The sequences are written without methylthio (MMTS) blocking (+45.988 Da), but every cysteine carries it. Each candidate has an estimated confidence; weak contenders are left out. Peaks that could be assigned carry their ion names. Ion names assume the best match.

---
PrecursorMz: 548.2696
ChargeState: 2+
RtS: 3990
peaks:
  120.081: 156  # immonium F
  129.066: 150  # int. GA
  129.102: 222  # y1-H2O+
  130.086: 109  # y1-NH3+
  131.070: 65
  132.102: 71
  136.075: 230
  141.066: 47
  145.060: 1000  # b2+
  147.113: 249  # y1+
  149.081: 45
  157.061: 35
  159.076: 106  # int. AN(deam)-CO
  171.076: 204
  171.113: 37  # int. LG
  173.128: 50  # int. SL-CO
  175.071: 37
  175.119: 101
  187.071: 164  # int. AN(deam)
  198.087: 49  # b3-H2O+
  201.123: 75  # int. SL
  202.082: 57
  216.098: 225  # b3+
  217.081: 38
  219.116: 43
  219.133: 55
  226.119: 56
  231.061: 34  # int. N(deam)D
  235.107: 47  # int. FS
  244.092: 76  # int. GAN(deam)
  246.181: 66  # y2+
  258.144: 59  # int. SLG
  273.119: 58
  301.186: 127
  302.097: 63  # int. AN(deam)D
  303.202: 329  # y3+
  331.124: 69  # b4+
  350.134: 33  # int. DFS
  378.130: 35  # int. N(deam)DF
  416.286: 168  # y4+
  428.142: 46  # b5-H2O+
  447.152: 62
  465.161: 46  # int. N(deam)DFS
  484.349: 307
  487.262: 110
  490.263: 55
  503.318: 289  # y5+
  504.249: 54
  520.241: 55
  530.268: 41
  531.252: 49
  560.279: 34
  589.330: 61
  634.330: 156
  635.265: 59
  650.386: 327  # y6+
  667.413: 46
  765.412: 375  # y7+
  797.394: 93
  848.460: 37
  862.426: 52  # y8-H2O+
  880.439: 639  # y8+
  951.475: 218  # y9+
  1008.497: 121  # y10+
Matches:
- SGAN(deam)DFSLGVK - 0.99
Calculated monoisotopic mass: 1094.5244 Da | Precursor error: +0.2 ppm | Explained intensity: 70% | Bond coverage: 10 of 10 | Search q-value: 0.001 | Protein match: DEK-C domain-containing protein (AXG93_2958s1190, A0A176VFR9) | Position in protein: 517-527 | Species: Marchantia polymorpha | Observed mass: 1094.525 Da | Residues the ladder does not order: none

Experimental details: The specimen is from Marchantia polymorpha. Protein digestion was performed with trypsin. For these measurements the instrument was Orbitrap Exploris 480 and fragmentation was done by HCD.